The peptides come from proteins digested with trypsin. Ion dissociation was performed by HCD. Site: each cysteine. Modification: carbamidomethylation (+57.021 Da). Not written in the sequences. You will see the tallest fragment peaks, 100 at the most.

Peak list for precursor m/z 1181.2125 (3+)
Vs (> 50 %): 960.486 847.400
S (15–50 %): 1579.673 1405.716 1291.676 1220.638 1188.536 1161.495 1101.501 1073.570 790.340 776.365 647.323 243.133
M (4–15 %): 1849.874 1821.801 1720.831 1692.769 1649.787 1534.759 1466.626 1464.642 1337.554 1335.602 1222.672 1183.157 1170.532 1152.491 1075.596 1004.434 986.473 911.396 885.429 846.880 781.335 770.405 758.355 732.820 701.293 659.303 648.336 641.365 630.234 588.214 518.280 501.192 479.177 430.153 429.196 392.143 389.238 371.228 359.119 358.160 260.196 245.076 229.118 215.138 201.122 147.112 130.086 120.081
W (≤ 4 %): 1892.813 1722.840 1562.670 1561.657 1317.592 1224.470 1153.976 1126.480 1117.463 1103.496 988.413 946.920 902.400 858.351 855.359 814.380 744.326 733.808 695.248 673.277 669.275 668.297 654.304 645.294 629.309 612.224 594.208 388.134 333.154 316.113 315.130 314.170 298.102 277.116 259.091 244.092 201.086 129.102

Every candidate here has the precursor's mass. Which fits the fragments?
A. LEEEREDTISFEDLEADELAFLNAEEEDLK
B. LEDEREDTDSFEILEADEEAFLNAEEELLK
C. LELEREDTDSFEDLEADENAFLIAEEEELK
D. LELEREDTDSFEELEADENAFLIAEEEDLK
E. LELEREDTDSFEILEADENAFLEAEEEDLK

Option: C; peptide: LELEREDTDSFEDLEADENAFLIAEEEELK. The matched b and y ions number 4 for A, 22 for B, 35 for C, 13 for D and 14 for E.

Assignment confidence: very strong, 99%
Fragment annotation: y7 847.400 | y8 960.486 | y9 1073.570 | y10 1220.638 | y6 776.365 | b13++ 790.340 | b13 1579.673 | b20++ 1161.495 | y5 647.323 | b9 1101.501 | b2 243.133 | y11 1291.676 | y12 1405.716 | b10 1188.536 | y4 518.280 | b12 1464.642 | b11 1335.602 | b7 885.429 | immonium F 120.081 | y14 1649.787 | b14 1692.769 | y15 1720.831 | y2 260.196 | b15 1821.801 | internal FED 392.143 | internal ED 245.076 | b10-H2O 1170.532 | b8 986.473 | internal ADEN 430.153 | y3 389.238 | y13 1534.759 | internal EDL 358.160 | b13-H2O++ 781.335 | y1 147.112 | internal DSFE 479.177 | b20-H2O++ 1152.491 | a2 215.138 | y3-H2O 371.228 | b15++ 911.396 | b12++ 732.820 | b6 770.405 | internal DL-CO 201.122 | internal DL 229.118 | b17++ 1004.434 | y6-H2O 758.355 | b5 641.365 | b14++ 846.880 | y1-NH3 130.086 | internal DLEA 429.196 | y16 1849.874 | internal DEN 359.119 | b11-H2O++ 659.303 | internal ENA 315.130 | internal EN 244.092 | b15-H2O++ 902.400 | internal LEA 314.170 | y5-H2O 629.309 | b19-NH3++ 1117.463 | internal EEE 388.134 | internal EAD 316.113 | b13-H2O 13C 1562.670 | b11-H2O 1317.592 | internal NAF 333.154 | y1-H2O 129.102 | internal FE 277.116 | internal EAD-H2O 298.102 | internal EA 201.086 | b16++ 946.920 | b13-H2O 1561.657 | internal EE 259.091